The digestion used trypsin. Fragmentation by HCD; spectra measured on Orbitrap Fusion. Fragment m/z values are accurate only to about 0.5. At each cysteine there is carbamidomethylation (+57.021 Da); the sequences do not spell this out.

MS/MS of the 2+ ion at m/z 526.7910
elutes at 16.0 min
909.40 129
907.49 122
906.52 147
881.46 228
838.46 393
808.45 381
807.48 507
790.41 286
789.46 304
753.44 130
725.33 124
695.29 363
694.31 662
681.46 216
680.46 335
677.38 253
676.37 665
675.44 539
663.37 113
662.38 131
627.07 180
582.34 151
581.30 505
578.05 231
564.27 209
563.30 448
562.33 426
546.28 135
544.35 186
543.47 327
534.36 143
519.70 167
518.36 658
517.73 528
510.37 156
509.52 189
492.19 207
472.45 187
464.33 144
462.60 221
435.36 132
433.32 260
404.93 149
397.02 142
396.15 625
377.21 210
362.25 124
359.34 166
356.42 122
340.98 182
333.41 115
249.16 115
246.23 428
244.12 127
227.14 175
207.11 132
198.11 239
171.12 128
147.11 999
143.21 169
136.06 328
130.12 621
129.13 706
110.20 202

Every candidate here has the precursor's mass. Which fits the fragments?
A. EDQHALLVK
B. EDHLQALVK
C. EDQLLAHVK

Answer: A

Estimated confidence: 99%
Annotation: 147.11 is y1 | 129.13 is y1-H2O | 676.37 is b6-H2O | 694.31 is b6 | 517.73 is precursor-H2O^2 | 807.48 is b7 | 581.30 is b5 | 246.23 is y2 | 695.29 is b6 13C | 680.46 is y6 | 543.47 is y5 | 789.46 is b7-H2O | 677.38 is b6-H2O 13C | 492.19 is b4-H2O | 110.20 is imm(H) | 472.45 is y4 | 340.98 is y6^2 | 227.14 is b2-H2O | 359.34 is y3 | 582.34 is b5 13C | 404.93 is y7^2 | 906.52 is b8